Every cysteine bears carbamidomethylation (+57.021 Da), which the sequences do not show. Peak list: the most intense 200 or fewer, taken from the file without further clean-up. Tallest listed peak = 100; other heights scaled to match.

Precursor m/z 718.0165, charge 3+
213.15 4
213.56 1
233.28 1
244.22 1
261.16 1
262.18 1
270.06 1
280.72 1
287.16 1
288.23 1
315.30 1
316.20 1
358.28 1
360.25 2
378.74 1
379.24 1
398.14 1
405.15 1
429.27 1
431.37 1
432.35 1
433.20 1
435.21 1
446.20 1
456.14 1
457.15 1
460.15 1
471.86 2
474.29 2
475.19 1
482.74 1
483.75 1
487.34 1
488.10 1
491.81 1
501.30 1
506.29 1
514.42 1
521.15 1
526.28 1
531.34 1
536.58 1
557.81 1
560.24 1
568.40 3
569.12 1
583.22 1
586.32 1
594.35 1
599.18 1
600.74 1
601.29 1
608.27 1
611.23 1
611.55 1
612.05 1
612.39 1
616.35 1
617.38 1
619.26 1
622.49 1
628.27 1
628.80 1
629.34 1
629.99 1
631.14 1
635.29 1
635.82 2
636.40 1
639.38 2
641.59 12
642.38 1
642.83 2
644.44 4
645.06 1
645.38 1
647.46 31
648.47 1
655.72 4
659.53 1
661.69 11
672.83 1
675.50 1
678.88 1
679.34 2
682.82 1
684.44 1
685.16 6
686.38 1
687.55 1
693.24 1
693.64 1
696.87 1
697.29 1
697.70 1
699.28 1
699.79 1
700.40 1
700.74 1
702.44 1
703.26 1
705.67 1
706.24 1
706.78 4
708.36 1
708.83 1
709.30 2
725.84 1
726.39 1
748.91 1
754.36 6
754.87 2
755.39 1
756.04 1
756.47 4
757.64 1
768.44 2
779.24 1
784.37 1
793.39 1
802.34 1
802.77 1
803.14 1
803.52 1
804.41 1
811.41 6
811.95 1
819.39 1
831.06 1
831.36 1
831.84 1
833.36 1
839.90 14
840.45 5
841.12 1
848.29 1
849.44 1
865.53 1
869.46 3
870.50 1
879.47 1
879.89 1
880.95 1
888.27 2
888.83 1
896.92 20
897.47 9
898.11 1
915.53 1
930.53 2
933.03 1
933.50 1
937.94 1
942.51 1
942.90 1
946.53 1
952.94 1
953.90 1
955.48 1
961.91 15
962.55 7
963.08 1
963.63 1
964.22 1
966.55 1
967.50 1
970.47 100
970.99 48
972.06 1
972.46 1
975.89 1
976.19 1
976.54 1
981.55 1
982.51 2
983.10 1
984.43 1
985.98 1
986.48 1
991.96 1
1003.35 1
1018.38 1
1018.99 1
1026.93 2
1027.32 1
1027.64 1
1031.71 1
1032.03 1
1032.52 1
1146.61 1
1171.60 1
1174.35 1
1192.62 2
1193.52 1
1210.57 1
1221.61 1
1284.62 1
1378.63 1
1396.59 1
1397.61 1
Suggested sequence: VIFNGNGYSEEWPVEAGKR - 0.99
Formula: C97H142N26O30
Precursor mass error: -5.0 ppm
Matched intensity: 51%
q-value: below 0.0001
Species: Prymnesium parvum
Neutral mass: 2151.028 Da
Order not shown by the fragments: V1-I2, F3-N4, G7-Y8, S9-W12, P13-R19
Assignments: 756.47 y7, 644.44 y11^2, 754.36 y13^2 +GY, 811.41 y14^2 +N, 839.90 y15^2 +G, 970.47 y17^2 +FN, 647.46 y17^3, 213.15 b2 +VI, 641.59 y17-H2O^3 or y6-H2O, 896.92 y16^2 or b16^2, 961.91 y17-NH3^2 or y17-H2O^2, 757.64 y7 iso1

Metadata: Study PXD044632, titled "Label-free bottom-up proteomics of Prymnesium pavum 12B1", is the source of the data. Sample species: Prymnesium parvum. Protease: trypsin. MS instrument: Orbitrap Fusion | fragmentation: CID. Fragment masses are of low resolution, good to about 0.5 m/z.